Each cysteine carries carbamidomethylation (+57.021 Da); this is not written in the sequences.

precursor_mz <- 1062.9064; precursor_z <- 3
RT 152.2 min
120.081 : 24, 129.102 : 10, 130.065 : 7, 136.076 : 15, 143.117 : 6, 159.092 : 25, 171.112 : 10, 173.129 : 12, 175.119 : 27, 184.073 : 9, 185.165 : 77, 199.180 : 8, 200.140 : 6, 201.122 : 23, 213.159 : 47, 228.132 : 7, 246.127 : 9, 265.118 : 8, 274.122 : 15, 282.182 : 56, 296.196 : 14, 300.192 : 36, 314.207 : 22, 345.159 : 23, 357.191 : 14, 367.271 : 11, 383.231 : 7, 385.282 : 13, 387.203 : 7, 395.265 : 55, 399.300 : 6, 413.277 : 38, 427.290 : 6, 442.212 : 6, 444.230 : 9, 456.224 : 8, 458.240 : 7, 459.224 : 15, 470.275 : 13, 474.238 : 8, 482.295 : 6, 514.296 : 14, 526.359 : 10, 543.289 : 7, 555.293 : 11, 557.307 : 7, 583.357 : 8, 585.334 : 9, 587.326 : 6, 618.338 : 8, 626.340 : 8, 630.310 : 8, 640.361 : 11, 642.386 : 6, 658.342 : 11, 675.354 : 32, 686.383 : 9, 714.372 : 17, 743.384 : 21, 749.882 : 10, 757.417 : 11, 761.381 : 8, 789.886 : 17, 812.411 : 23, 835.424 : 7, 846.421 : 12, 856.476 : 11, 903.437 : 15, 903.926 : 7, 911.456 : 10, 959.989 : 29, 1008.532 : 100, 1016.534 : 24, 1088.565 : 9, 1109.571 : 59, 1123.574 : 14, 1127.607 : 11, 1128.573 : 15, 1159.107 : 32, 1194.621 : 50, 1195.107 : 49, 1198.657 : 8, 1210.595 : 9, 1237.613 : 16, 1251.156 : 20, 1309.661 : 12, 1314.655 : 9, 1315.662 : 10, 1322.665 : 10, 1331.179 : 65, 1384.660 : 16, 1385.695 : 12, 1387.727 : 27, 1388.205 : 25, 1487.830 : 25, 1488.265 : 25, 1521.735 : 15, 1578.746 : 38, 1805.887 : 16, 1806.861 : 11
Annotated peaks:
175.12 → y1
618.34 → y5
675.35 → y6
812.41 → y7
1008.53 → y9
1123.57 → y10
1237.61 → y11
1384.66 → y12
1521.74 → y13
761.38 → y13²⁺
1578.75 → y14
789.89 → y14²⁺
846.42 → y15²⁺
1805.89 → y16
903.44 → y16²⁺
959.99 → y17²⁺
1016.53 → y18²⁺
1109.57 → y19²⁺
1159.11 → y20²⁺
1194.62 → y21²⁺
1251.16 → y22²⁺
1331.18 → y23²⁺
1387.73 → y24²⁺
213.16 → b2
300.19 → b3
413.28 → b4
526.36 → b5
686.38 → b6
658.34 → y6-NH3
1322.67 → y23-NH3²⁺
282.18 → b3-H2O
395.27 → b4-H2O
185.17 → a2
385.28 → a4
143.12 → internal-AV-CO
171.11 → internal-AV
173.13 → internal-IS-CO
200.14 → internal-IN-CO
201.12 → internal-IS
228.13 → internal-IN
246.13 → internal-IC-CO
274.12 → internal-IC
296.20 → internal-ISL-H2O
314.21 → internal-ISL
345.16 → internal-CIA
357.19 → internal-AVW
387.20 → internal-LIC
427.29 → internal-ISLI
444.23 → internal-CIAV
458.24 → internal-ICIA
470.28 → internal-IAVW
474.24 → internal-SLIC
120.08 → immonium F
159.09 → immonium W
Top candidate: VISLICIAVWIINIGHFNDPVHGGSWIR [secure]
Mods: only the fixed ones
Monoisotopic mass: 3185.6961 Da
Mass error: +0.4 ppm
Share of listed intensity explained: 71%
Backbone bonds with an ion: 22 of 27
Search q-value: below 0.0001

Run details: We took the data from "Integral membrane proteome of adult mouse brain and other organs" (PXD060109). Sample: Mus musculus. The sample: genotype: wild type; material: heart; extract: integral membrane fraction (carbonate-extracted); time: adult. Enzyme used for proteolysis: trypsin.